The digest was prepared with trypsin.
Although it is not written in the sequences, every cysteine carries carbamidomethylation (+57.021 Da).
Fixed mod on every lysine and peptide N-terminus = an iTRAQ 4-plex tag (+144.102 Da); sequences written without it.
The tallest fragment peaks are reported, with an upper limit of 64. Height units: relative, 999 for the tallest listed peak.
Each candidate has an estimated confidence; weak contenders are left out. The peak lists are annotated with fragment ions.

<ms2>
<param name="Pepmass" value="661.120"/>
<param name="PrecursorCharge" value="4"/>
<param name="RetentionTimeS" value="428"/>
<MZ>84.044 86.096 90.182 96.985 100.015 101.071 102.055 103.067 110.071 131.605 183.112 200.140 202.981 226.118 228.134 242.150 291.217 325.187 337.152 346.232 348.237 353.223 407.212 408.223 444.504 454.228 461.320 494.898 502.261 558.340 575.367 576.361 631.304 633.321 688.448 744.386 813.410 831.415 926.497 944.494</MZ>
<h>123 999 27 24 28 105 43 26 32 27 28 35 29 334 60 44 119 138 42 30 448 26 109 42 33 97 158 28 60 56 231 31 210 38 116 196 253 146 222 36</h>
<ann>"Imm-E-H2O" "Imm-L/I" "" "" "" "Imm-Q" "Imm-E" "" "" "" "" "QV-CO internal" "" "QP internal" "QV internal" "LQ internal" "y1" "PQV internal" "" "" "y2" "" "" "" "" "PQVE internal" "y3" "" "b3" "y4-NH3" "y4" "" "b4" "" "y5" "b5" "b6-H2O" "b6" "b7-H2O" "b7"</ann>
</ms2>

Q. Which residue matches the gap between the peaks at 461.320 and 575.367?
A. The observed gap, 114.047, agrees with the residue mass of asparagine (N), 114.043.

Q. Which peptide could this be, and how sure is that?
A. EVEEISLLQPQVEESVLNLGK
ID confidence: confident, 99%
Also possible: n/a

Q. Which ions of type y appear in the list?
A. y1, y2, y3, y4 and y5.